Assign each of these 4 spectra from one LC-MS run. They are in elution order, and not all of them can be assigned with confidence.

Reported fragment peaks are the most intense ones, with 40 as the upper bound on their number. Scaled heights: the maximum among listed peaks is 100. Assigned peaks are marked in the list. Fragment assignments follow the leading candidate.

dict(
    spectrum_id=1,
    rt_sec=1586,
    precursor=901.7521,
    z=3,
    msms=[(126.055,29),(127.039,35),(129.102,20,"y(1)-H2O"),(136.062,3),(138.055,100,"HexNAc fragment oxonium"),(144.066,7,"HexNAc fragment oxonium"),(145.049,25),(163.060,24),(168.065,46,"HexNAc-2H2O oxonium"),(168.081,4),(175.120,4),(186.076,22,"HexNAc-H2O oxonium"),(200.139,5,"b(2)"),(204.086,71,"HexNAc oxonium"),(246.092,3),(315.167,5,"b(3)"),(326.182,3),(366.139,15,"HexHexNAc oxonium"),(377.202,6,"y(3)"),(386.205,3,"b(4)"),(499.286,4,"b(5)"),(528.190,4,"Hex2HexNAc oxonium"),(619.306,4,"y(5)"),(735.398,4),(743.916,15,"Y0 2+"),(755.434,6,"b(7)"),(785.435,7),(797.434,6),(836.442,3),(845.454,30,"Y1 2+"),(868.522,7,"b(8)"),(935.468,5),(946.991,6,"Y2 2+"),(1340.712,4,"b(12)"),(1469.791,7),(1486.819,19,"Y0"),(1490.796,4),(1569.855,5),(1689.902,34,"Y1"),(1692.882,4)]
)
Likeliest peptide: AKDALQKLN(+1216.42)QTEK [90%]
PTMs: an N-glycan of composition HexNAc2Hex5 on N9; Formula: C109H187N21O57; Backbone bonds with an ion: 8 of 12

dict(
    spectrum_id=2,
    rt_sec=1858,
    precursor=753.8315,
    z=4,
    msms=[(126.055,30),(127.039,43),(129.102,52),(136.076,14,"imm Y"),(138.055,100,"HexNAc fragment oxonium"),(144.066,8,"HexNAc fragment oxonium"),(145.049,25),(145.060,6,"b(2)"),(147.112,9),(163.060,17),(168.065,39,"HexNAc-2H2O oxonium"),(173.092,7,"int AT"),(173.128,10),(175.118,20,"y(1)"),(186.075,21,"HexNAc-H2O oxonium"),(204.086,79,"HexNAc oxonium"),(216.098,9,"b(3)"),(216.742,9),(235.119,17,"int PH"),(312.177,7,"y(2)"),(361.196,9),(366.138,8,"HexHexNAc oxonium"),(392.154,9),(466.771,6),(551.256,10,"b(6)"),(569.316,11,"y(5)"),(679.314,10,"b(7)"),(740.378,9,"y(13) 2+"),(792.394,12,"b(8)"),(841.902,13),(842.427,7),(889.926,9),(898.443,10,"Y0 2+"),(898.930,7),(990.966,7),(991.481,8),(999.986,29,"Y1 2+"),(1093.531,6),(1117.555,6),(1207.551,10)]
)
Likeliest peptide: SGATPHQISYN(+1216.42)ASGIHR [90%]
PTMs: an N-glycan of composition HexNAc2Hex5 on N11; Formula: C122H194N28O60; Backbone bonds with an ion: 9 of 16

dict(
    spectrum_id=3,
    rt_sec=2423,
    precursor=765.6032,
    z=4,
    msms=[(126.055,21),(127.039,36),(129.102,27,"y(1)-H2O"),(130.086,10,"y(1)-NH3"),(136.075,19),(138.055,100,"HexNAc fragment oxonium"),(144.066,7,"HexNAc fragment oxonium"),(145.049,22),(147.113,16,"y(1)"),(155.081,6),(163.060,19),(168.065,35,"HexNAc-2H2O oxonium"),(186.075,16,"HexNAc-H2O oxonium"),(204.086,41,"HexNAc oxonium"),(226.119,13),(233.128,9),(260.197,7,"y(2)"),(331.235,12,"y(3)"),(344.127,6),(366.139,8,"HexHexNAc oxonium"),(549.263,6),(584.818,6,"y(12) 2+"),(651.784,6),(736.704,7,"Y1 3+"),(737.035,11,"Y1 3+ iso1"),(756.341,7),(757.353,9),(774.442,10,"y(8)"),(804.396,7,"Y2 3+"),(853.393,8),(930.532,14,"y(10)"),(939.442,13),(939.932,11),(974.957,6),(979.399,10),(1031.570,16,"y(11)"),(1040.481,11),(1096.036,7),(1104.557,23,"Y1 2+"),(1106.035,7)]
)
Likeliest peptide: RDN(+1054.37)VTNHHTGVAGSLDAIK [90%]
PTMs: an N-glycan of composition HexNAc2Hex4 on N3; Formula: C123H203N31O59; Backbone bonds with an ion: 7 of 18

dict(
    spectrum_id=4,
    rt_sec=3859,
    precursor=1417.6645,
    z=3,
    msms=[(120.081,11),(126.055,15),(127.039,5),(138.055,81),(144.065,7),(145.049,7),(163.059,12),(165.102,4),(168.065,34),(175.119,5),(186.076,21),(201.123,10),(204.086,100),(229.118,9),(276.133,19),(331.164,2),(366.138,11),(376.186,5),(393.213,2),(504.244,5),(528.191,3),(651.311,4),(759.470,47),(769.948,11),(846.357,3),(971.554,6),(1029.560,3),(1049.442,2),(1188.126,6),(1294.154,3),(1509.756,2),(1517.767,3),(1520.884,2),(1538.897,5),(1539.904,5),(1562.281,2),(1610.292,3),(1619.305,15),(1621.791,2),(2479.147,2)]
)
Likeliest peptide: unknown

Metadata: Experimental condition: material: conidial surface peptides (trypsin shaving); medium: potato dextrose agar. Proteins were proteolysed with trypsin. Recorded on Q Exactive HF.